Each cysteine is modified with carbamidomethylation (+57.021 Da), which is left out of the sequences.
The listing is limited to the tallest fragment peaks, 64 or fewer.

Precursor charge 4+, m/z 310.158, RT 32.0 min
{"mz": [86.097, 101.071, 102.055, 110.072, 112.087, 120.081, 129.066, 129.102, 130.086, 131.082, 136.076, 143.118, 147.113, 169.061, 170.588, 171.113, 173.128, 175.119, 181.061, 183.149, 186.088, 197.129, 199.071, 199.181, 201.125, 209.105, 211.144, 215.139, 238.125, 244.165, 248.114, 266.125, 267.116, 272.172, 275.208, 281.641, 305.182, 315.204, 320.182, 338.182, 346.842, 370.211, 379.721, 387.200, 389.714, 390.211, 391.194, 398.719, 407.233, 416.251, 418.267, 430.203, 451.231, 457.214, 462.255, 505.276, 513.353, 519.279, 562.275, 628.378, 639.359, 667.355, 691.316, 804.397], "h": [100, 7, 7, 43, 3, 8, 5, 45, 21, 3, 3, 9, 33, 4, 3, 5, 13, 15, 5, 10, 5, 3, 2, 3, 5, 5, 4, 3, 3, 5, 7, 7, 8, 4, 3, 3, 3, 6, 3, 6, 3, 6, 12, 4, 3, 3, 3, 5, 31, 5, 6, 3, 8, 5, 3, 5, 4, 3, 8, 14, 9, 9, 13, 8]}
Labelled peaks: y1 (175.119); y2 (338.182); y3²⁺ (238.125); y4 (562.275); y4²⁺ (281.641); y5 (691.316); y6 (804.397); y7²⁺ (451.231); y8³⁺ (346.842); b2 (129.066); a2 (101.071); GAH internal (266.125); immonium L/I (86.097); immonium E (102.055); immonium H (110.072); immonium R-NH3 (112.087); immonium Y (136.076)
Best hit: AGAHPLESHYR (prob. 99%)
Mods: none; Formula: C54H80N18O16; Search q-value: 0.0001; Order taken from the database: A1-G2

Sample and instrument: Origin (species): Homo sapiens. Sample details: material: anti-Flag immunoprecipitate from whole-cell lysate; extract: Flag affinity pull-down, SDS-PAGE gel bands. Cleavage enzyme: trypsin. The mass spectrometer used was Q Exactive HF, with HCD as the fragmentation method.